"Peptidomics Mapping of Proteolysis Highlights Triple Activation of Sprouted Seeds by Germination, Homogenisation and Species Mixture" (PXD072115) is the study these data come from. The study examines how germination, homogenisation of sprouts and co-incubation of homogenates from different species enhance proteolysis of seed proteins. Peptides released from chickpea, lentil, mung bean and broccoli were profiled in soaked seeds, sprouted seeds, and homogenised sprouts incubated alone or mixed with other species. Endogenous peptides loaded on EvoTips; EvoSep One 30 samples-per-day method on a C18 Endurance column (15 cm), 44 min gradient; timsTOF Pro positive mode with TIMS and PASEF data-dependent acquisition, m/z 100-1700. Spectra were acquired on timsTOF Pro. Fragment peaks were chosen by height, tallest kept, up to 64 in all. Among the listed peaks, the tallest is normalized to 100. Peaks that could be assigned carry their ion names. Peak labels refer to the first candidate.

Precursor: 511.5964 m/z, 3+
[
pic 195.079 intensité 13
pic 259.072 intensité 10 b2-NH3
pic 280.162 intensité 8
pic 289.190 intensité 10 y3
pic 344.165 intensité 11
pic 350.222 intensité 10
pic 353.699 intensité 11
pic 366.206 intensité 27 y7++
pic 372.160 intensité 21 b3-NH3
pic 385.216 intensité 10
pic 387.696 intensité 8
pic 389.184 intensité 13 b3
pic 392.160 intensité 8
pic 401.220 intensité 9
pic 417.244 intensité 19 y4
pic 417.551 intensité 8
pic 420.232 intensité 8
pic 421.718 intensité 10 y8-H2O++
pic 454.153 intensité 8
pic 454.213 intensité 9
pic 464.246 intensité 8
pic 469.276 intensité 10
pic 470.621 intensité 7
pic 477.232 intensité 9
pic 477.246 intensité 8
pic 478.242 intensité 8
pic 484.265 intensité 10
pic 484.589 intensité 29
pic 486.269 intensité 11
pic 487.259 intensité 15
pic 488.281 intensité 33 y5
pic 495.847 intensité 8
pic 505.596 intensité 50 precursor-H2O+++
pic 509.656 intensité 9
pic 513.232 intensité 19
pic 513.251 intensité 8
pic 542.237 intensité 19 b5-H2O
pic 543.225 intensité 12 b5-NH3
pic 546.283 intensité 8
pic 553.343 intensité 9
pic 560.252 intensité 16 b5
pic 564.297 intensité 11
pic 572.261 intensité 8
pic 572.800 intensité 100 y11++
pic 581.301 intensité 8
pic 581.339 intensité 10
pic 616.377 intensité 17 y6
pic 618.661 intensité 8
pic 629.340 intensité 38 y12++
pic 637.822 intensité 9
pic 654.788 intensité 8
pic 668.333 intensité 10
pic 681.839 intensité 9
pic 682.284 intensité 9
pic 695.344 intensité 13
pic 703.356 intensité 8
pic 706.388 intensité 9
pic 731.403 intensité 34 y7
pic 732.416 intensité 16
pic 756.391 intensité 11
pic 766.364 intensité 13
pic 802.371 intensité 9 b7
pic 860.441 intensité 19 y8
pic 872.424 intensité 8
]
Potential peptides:
1. QM[Oxidation]IGNIEDKAQAAK	0.99
Mods: oxidation on M2 | Chemical formula: C63H109N19O23S | Error: +0.6 ppm | Matched intensity: 50% | Backbone bonds with an ion: 9 of 13 | Neutral mass: 1531.767 Da